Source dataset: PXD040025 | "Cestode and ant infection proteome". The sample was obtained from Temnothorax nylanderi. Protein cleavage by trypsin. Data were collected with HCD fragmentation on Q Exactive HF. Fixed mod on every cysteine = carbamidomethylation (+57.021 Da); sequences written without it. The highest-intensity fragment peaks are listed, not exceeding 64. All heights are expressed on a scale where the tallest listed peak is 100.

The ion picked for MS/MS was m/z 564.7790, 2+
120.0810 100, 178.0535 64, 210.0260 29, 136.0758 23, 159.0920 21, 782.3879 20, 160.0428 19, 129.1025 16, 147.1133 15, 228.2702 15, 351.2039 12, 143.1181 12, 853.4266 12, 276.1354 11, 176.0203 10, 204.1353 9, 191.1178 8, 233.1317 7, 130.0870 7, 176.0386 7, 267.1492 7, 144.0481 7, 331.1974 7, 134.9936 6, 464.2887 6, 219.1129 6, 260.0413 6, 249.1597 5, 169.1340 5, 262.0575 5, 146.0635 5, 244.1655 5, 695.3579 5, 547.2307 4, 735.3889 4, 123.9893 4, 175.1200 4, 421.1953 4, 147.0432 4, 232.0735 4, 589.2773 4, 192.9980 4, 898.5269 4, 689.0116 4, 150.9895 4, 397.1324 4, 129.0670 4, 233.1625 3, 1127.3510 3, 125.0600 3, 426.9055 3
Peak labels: 120.0810 (imm F); 129.0670 (b2); 129.1025 (y1-18); 130.0870 (y1-17); 147.1133 (y1); 204.1353 (y2); 276.1354 (b3); 351.2039 (y3); 421.1953 (int. CIF); 464.2887 (y4); 695.3579 (y6); 782.3879 (y7); 853.4266 (y8)
Top hit: GAFASACIFGK [secure, 99%]
Modifications: only the fixed ones
Chemical formula: C51H77N13O14S
Monoisotopic mass: 1127.5434 Da
Error: +0.1 ppm
Matched intensity: 39%
Bond coverage: 8 of 10
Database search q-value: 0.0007
Precursor neutral mass: 1127.543 Da
Order not shown by the fragments: G1-A2, A6-C7